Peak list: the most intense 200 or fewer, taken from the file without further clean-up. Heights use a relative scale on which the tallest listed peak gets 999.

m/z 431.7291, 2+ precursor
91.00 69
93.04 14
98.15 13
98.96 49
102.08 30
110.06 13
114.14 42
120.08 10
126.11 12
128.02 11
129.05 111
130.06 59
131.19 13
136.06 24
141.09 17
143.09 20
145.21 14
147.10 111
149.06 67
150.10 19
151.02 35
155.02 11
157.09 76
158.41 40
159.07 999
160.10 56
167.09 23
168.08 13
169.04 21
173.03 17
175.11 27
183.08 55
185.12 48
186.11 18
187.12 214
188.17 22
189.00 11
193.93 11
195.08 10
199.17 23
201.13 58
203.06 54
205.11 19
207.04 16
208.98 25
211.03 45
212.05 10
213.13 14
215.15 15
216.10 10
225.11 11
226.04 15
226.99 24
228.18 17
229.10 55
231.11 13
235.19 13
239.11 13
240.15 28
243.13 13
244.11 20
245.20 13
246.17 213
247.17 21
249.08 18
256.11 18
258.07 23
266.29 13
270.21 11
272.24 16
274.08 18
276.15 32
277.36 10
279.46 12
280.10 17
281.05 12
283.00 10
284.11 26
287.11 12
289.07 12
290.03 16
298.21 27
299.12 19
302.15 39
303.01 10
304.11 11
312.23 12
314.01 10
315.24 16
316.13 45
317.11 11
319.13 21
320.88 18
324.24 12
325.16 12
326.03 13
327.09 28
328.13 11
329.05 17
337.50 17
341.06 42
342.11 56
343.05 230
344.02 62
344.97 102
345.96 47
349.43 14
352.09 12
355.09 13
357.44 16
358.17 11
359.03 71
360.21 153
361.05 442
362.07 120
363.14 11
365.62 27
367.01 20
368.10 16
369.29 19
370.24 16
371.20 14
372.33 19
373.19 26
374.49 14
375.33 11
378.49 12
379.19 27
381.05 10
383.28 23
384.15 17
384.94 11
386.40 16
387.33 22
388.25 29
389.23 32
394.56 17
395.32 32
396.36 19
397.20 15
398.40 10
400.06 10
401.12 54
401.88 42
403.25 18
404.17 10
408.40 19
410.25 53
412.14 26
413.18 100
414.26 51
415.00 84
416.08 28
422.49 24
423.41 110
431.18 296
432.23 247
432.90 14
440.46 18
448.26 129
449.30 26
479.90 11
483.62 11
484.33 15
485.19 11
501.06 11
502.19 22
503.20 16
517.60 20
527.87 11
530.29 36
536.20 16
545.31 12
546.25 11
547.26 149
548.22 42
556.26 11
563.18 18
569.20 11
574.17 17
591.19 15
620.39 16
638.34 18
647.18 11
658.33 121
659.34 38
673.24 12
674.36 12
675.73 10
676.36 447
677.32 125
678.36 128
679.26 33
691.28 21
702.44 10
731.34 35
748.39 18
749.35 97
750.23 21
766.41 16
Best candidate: SVEVSDVK [99%]
Intensity explained: 40%
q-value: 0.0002
Source protein: Peptidase M23 (Ccel_2905, B8I899)
Residues: 80-87
Measured neutral mass: 861.444 Da
Residues whose order the peaks leave open: S1-V2
Identified fragments: 129.05 (y1-H2O), 147.10 (y1), 159.07 (a2), 169.04 (b2-H2O), 187.12 (b2), 229.10 (y2-NH3), 246.17 (y2), 298.21 (b3-H2O), 316.13 (b3), 361.05 (y3), 362.07 (y3 isotope), 448.26 (y4), 449.30 (y4 isotope), 502.19 (b5), 530.29 (y5-NH3), 547.26 (y5), 548.22 (y5 isotope), 658.33 (y6-H2O), 676.36 (y6), 677.32 (y6 isotope)

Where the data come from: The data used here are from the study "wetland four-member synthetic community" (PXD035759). Experimental condition: organism: Ruminiclostridium cellulolyticum + Desulfovibrio vulgaris + Methanospirillum hungatei + Methanosaeta concilii; strain: H10 + Hildenborough + JF-1 + GP6; material: cells (quad-culture cell pellet); medium: modified VM medium with 10 g/L cellulose. Digestion of the proteins employed trypsin. Precursors were fragmented using HCD; instrument: LTQ Orbitrap Elite. Fragments were measured at unit resolution, so match them within 0.5 m/z.